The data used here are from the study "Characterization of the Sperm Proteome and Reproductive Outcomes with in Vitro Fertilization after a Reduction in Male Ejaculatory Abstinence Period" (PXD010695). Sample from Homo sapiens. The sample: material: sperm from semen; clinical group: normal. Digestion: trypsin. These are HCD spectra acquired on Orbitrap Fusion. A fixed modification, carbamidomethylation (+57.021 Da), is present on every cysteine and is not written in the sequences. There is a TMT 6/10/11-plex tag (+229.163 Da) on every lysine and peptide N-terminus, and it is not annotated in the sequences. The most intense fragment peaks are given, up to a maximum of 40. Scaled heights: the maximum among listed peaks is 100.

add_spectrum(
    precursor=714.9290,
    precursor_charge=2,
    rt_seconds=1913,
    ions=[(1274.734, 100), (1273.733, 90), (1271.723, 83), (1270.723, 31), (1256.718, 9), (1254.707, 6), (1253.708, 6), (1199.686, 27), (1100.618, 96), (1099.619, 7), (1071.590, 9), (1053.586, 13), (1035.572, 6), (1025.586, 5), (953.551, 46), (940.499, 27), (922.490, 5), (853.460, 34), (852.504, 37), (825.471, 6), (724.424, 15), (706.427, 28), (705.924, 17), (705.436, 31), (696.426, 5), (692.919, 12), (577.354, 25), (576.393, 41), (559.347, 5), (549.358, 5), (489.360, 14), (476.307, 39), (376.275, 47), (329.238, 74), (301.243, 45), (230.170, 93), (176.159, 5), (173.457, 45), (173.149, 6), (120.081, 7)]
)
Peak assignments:
| m/z | ion |
|---|---|
| 120.081 | imm. F |
| 230.170 | intact tag |
| 301.243 | a1 |
| 329.238 | b1 |
| 376.275 | y1 |
| 476.307 | b2 |
| 489.360 | y2 |
| 549.358 | a3 |
| 559.347 | b3-H2O |
| 576.393 | y3 |
| 577.354 | b3 |
| 696.426 | a4 |
| 705.436 | y4 |
| 705.924 | parent-H2O^2+ |
| 706.427 | parent-H2O^2+ M+1 |
| 724.424 | b4 |
| 825.471 | a5 |
| 852.504 | y5 |
| 853.460 | b5 |
| 922.490 | b6-H2O |
| 940.499 | b6 |
| 953.551 | y6 |
| 1025.586 | a7 |
| 1035.572 | b7-H2O |
| 1053.586 | b7 |
| 1100.618 | y7 |
Suggested sequence: VFTFESLK
Match probability: 99%
Molecular formula: C63[13C]8H111N11[15N]2O17
Intensity explained: 64%
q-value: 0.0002
Organism: Homo sapiens
Neutral mass: 1427.843 Da